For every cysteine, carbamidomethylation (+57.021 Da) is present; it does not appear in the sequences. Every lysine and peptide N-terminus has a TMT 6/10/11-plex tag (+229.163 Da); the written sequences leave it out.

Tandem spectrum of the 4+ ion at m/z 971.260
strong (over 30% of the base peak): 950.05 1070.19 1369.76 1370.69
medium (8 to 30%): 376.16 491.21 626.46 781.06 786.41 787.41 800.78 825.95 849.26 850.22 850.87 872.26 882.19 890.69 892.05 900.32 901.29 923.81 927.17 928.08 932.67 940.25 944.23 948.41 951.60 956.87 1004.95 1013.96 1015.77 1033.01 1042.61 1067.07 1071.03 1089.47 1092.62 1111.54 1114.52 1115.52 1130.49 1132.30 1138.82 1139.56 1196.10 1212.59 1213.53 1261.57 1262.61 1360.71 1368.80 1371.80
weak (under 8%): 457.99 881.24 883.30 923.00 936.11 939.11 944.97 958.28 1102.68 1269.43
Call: TENVLVDEPLIHATTYIPLMDNADSNPVVDK
Estimated confidence: very likely, 90%
Modifications: only the fixed ones
Chemical formula: C166[13C]8H279N39[15N]2O56S
Monoisotopic mass: 3881.0174 Da
Neutral mass: 3881.011 Da
Explained peaks: {"376.16": "y1", "491.21": "y2", "786.41": "y5 or b5", "881.24": "b14++", "900.32": "y6", "923.00": "b15-H2O++", "1013.96": "b16++", "1033.01": "y26+++", "1070.19": "b17++", "1111.54": "y18++ or b8-H2O", "1269.43": "y10-H2O"}

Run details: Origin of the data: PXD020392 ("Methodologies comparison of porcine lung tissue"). Sample organism: Sus scrofa domesticus. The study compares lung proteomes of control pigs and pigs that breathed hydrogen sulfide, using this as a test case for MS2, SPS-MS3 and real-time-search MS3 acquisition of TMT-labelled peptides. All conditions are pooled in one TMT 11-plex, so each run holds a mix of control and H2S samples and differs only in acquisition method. The sample: material: lung tissue; tmt mix: control and hydrogen sulfide inhalation lung samples; fraction: fraction 4. Digestion protease: trypsin. The instrument in this experiment was Orbitrap Fusion Lumos; ions were fragmented by CID. Fragment m/z values are accurate only to about 0.5.